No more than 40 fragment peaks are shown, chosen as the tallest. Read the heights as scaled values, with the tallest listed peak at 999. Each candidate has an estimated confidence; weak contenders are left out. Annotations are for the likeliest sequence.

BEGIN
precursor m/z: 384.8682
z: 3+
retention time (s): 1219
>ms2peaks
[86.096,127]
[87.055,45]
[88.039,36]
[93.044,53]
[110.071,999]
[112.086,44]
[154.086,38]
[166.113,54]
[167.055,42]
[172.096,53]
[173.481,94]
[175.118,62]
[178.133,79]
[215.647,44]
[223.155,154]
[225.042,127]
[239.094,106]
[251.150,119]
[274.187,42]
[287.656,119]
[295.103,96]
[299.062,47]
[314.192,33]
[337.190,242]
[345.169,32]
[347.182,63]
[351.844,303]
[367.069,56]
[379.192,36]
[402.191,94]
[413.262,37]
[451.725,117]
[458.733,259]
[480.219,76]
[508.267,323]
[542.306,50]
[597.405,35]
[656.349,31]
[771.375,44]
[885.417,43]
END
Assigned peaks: {"y2": 274.187, "y3²⁺": 215.647, "y5²⁺": 337.190, "y7²⁺": 451.725, "y8²⁺": 508.267, "b2": 251.150, "b4": 480.219, "y3-NH3": 413.262, "y4-NH3": 542.306, "y5-NH3": 656.349, "y6-NH3": 771.375, "y7-NH3": 885.417, "b3-H2O": 347.182, "a2": 223.155, "precursor-NH3³⁺": 379.192, "immonium L/I": 86.096, "immonium N": 87.055, "immonium D": 88.039, "immonium H": 110.071, "immonium R-NH3": 112.086}
Peptide: HLNDNERRV (confidence 0.99)
Intensity explained: 60%
Protein match: Importin-9 (IPO9, Q96P70)
Position in protein: 1027-1035
Taxon: Homo sapiens
Precursor neutral mass: 1151.583 Da
Order not fixed by the main ion series: N3-D4, N5-E6, R8-V9

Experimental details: The sample is from Homo sapiens. Experimental condition: run type: fraction series; strain: SK-N-MC expressing HLA-A*02:01; material: cells; health: Ewing sarcoma; treatment: interferon gamma; dose: 100 IU/mL; time: 24 h; extract: HLA class I peptides (bb7.2 immunoprecipitation); fraction: 9. No enzymatic digestion preceded the measurement of these peptides. Tandem mass spectra were obtained on Orbitrap Fusion by means of HCD fragmentation.